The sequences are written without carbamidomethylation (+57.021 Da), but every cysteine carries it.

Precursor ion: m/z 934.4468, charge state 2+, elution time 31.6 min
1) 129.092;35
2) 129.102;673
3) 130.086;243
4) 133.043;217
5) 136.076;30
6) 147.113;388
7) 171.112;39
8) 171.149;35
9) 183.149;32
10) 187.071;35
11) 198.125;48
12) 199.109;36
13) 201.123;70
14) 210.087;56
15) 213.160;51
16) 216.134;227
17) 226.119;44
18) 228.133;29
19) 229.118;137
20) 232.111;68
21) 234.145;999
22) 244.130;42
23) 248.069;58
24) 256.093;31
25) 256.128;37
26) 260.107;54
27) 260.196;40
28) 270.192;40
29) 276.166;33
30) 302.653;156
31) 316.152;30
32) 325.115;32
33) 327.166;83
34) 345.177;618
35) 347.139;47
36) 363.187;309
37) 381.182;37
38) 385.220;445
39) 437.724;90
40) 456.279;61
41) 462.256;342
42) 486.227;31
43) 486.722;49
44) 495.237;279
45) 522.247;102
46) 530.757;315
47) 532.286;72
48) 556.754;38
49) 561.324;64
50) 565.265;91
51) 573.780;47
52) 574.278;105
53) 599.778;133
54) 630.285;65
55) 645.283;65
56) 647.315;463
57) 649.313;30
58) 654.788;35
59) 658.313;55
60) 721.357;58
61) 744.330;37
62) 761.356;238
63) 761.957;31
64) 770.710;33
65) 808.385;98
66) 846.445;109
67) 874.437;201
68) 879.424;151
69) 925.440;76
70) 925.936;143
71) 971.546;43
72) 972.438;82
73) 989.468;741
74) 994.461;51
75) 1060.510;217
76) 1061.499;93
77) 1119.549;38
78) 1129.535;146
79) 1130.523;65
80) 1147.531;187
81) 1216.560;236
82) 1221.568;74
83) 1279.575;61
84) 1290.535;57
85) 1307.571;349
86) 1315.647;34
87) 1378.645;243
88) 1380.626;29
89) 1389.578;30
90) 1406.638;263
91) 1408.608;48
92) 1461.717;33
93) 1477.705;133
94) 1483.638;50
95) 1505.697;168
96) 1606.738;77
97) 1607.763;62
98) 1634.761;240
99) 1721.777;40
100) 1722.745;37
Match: RIDFDNLDASCVVESK
Posterior probability: 0.99
Modified residues: only the fixed ones
Precursor mass error: +0.5 ppm
Bond coverage: 14 of 15
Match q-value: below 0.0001
Source protein: Expressed conserved protein (EmuJ_000170100, A0A087VZT3)
Stretches of unproven order: R1-I2
Assigned peaks:
- 129.102: y1-H2O
- 130.086: y1-NH3
- 133.043: Imm-C(cam)
- 147.113: y1
- 187.071: int(DA)
- 201.123: int(ID-CO)
- 216.134: y2-H2O
- 228.133: int(NL)
- 229.118: int(ID)
- 232.111: int(CV-CO)
- 234.145: y2
- 248.069: int(SC)
- 260.107: int(CV)
- 270.192: b2
- 316.152: int(VES)
- 345.177: y3-H2O
- 347.139: int(SCV)
- 363.187: y3
- 385.220: b3
- 462.256: y4
- 486.227: b8-H2O^2
- 486.722: b8-NH3^2
- 495.237: b8^2
- 522.247: b9-NH3^2
- 530.757: b9^2
- 532.286: b4
- 561.324: y5
- 565.265: b10-H2O^2
- 574.278: b10^2
- 630.285: b5-NH3
- 645.283: b11-H2O^2
- 647.315: b5
- 721.357: y6
- 744.330: b6-NH3
- 761.356: b6
- 808.385: y7
- 846.445: a7
- 874.437: b7
- 879.424: y8
- 925.440: precursor-H2O^2
- 925.936: precursor-NH3^2
- 972.438: b8-NH3
- 989.468: b8
- 994.461: y9
- 1060.510: b9
- 1119.549: a10
- 1129.535: b10-H2O
- 1147.531: b10
- 1221.568: y11
- 1279.575: a11
- 1290.535: b11-NH3
- 1307.571: b11
- 1378.645: a12
- 1406.638: b12
- 1477.705: a13
- 1505.697: b13
- 1634.761: b14
- 1721.777: b15

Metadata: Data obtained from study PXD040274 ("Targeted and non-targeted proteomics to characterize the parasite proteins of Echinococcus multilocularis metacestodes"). Taxonomy: Echinococcus multilocularis. Sample details: material: metacestode vesicle tissue; method: nanoLC C18, Q Exactive, data-dependent label-free. Proteins were digested with trypsin. The technique used to fragment the peptides was HCD.